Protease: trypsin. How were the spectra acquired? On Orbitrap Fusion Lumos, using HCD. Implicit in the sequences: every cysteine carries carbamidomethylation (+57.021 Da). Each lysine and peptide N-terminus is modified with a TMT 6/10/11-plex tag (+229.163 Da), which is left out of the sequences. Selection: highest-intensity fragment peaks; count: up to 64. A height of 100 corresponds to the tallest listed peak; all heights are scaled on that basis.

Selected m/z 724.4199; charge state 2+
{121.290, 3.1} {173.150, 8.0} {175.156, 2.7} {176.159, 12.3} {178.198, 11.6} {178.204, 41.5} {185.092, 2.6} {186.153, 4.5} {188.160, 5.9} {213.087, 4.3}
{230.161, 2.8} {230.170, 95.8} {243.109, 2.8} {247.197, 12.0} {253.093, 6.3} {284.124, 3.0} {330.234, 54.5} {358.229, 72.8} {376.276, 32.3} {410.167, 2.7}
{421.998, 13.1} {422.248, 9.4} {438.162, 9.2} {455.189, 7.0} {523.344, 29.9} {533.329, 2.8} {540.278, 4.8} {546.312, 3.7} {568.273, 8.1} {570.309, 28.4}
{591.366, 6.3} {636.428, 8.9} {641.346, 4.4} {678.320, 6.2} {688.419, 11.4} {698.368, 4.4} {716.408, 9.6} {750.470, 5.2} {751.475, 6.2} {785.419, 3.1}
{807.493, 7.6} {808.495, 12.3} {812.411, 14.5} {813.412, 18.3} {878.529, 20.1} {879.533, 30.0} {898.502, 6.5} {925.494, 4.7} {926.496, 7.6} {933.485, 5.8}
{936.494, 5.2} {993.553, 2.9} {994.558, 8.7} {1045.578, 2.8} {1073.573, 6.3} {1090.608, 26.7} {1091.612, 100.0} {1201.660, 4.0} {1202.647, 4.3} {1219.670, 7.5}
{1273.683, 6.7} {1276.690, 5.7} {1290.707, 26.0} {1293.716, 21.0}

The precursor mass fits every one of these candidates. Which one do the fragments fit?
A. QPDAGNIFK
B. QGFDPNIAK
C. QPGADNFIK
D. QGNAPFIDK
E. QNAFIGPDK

The answer is A. Tally of matched b and y ions: 14 for A, 3 for B, 8 for C, 3 for D and 3 for E.

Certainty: very strong, 99%
Ion assignments:
ion	m/z
y(1)	376.28
y(2)	523.34
y(3)	636.43
y(4)	750.47
y(5)	807.49
y(6)	878.53
y(7)	993.55
y(8)	1090.61
b(1)	358.23
b(3)	570.31
b(4)	641.35
b(5)	698.37
b(6)	812.41
b(7)	925.49
a(1)	330.23
internal AGN	243.11
internal PDA	284.12
internal PDAGN	455.19
internal PDAGNI	568.27
tag ion	230.17